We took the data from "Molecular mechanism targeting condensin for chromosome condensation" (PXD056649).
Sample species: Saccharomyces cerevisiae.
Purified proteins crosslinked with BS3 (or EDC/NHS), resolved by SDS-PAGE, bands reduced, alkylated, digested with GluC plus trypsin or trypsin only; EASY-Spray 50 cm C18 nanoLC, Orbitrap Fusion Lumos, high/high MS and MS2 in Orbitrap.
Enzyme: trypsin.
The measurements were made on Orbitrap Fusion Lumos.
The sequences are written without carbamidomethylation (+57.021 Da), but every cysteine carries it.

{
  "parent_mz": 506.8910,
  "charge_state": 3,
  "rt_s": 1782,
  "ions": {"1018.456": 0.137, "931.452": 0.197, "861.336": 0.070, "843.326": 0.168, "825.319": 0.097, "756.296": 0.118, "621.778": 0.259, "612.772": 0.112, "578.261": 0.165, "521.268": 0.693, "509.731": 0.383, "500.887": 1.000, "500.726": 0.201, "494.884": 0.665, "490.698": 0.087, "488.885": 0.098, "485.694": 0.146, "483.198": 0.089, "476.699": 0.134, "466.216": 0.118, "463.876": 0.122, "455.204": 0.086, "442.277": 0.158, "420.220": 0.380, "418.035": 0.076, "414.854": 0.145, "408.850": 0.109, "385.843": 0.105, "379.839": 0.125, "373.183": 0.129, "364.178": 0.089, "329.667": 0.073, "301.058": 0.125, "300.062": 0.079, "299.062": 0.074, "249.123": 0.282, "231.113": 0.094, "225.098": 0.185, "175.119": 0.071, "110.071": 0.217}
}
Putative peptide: EFSHSGESHTGSTR
Confidence: secure
Mods: none
Chemical formula: C61H91N21O25
Explained intensity: 70%
Backbone bonds with an ion: 10 of 13
Source protein: Membrane-anchored lipid-binding protein YSP2 (YSP2, Q06681)
Residues: 262-275
Taxon: Saccharomyces cerevisiae
Fragment ions: precursor-H2O+++ 500.89, y5 521.27, y10++ 509.73, y4 420.22, a2 249.12, y12++ 621.78, H immonium 110.07, y10-H2O++ 500.73, int. SH 225.10, b8-H2O 843.33, y11++ 578.26, y12+++ 414.85, y10 1018.46, y7++ 373.18, y13+++ 463.88, y9++ 466.22, b7-H2O 756.30, y12-H2O++ 612.77, y11+++ 385.84, b4-H2O 483.20, y7-H2O++ 364.18, b9-H2O++ 490.70, y6++ 329.67, y1 175.12, b8 861.34